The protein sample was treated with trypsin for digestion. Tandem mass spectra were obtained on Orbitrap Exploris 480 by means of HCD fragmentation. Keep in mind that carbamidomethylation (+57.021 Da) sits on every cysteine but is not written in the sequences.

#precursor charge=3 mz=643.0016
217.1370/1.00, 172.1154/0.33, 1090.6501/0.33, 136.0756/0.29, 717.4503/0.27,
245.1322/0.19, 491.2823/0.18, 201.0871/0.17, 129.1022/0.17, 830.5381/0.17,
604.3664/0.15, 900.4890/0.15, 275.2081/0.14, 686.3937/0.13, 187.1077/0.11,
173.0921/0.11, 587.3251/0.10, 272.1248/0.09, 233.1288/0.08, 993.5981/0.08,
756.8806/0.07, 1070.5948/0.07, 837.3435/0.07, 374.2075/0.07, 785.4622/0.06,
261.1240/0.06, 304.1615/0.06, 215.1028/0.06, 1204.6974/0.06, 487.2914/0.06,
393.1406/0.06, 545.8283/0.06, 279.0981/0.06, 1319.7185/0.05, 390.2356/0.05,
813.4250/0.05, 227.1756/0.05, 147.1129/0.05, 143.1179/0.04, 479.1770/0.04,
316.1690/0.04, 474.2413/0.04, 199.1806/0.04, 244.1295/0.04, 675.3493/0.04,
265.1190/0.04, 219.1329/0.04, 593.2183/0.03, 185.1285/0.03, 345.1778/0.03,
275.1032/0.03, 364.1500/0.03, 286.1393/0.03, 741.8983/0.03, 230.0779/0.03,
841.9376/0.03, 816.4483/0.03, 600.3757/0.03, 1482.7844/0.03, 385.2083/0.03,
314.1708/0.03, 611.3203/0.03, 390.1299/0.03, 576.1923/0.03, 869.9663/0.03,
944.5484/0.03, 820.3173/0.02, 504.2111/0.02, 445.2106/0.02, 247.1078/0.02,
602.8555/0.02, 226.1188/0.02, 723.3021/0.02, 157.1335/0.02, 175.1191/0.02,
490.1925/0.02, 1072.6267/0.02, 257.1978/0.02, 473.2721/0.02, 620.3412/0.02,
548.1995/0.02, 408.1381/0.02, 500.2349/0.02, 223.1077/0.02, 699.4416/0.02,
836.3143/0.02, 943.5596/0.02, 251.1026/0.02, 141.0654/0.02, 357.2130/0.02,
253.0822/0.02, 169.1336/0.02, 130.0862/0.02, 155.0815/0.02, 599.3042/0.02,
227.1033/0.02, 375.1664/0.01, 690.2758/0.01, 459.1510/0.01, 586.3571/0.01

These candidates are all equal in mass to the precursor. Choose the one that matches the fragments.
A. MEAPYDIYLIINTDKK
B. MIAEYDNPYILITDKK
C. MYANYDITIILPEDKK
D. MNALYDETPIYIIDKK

The answer is B. In terms of matched b and y ions, the counts are 4 for A, 21 for B, 3 for C and 6 for D.

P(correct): 99%
Ions assigned: y1 at 147.1129; y2 at 275.2081; y3 at 390.2356; y4 at 491.2823; y5 at 604.3664; y6 at 717.4503; y7 at 830.5381; y8 at 993.5981; y9 at 1090.6501; y9(2+) at 545.8283; y10 at 1204.6974; y10(2+) at 602.8555; y11 at 1319.7185; y12 at 1482.7844; y12(2+) at 741.8983; y14(2+) at 841.9376; b2 at 245.1322; b3 at 316.1690; b4 at 445.2106; b6 at 723.3021; b7 at 837.3435; y1-18 at 129.1022; y1-17 at 130.0862; y2-18 at 257.1978; y3-17(2+) at 187.1077; y4-18 at 473.2721; y5-18 at 586.3571; y6-18 at 699.4416; b7-17 at 820.3173; a2 at 217.1370; internal IA-28 at 157.1335; internal AE-28 at 173.0921; internal IA at 185.1285; internal IL-28 at 199.1806; internal AE at 201.0871; internal IL at 227.1756; internal DN at 230.0779; internal PY-28 at 233.1288; internal DK at 244.1295; internal YD-28 at 251.1026; internal PY at 261.1240; internal YD at 279.0981; internal IAE at 314.1708; internal TDK at 345.1778; internal AEY at 364.1500; internal PYI at 374.2075; internal NPY at 375.1664; internal EYD-18 at 390.1299; internal YDN at 393.1406; internal EYD at 408.1381; internal AEYD at 479.1770; internal PYIL at 487.2914; internal YDNP at 490.1925; internal PYILI at 600.3757; imm. Y at 136.0756
Apparently also in the isolation window: DVGLDVVLQNGR (2+), giving y1 at 175.1191; b2 at 215.1028; b3 at 272.1248; b4 at 385.2083; y4 at 474.2413; b5 at 500.2349; y5 at 587.3251; b6 at 599.3042; y6 at 686.3937; y7 at 785.4622; y8 at 900.4890; y10 at 1070.5948